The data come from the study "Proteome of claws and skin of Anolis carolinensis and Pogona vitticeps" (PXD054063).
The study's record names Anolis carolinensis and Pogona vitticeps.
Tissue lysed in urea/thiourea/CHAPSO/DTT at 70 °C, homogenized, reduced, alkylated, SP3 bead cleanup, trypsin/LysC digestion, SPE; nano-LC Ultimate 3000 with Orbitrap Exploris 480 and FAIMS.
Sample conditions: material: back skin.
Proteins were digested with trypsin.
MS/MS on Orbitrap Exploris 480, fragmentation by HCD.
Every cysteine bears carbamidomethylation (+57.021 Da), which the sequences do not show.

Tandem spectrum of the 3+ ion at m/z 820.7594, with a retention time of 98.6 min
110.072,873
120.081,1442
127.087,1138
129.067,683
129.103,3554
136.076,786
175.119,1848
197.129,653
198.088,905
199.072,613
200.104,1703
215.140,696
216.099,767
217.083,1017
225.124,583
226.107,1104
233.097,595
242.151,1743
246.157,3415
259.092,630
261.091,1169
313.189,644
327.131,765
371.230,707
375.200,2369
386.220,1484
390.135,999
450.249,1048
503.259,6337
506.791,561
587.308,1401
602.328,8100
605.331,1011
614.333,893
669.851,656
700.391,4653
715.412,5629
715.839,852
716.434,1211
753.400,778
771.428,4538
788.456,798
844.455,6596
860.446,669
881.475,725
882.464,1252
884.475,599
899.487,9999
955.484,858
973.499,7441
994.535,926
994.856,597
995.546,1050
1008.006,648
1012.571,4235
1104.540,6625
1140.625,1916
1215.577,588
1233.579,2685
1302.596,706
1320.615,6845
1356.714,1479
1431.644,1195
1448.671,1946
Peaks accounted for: 175.12 y1+; 246.16 y2+; 375.20 y3+; 503.26 y4+; 602.33 y5+; 715.41 y6+; 844.46 y7+; 973.50 y8+; 1104.54 y9+; 1233.58 y10+; 1320.62 y11+; 1448.67 y12+; 371.23 b3+; 587.31 b5+; 700.39 b6+; 771.43 b7+; 386.22 b7++; 899.49 b8+; 450.25 b8++; 1012.57 b9+; 506.79 b9++; 1140.63 b10+; 614.33 b11++; 1356.71 b12+; 955.48 y8-H2O+; 1215.58 y10-H2O+; 1302.60 y11-H2O+; 1431.64 y12-NH3+; 715.84 y12-H2O++; 881.48 b8-H2O+; 882.46 b8-NH3+; 995.55 b9-NH3+; 605.33 b11-H2O++; 669.85 b12-H2O++; 198.09 internal-QS-H2O; 199.07 internal-TD-H2O; 200.10 internal-AQ; 216.10 internal-QS; 217.08 internal-TD; 233.10 internal-EM-CO; 242.15 internal-QI; 259.09 internal-EE; 261.09 internal-EM; 313.19 internal-IAQ; 390.14 internal-EME
Candidate peptides:
#1 KLETDIAQIQSEMEEIVQEAR (0.90)
Formula: C103H174N28O39S
Monoisotopic mass: 2459.2214 Da
Precursor mass error: +14.2 ppm
Cleavages seen: 17 of 20
Source protein: Myosin-4-like (LOC110075078, A0A6J0SZ37)
Organism: Pogona vitticeps
Measured neutral mass: 2459.256 Da
Order not fixed by the main ion series: K1-E3, T4-D5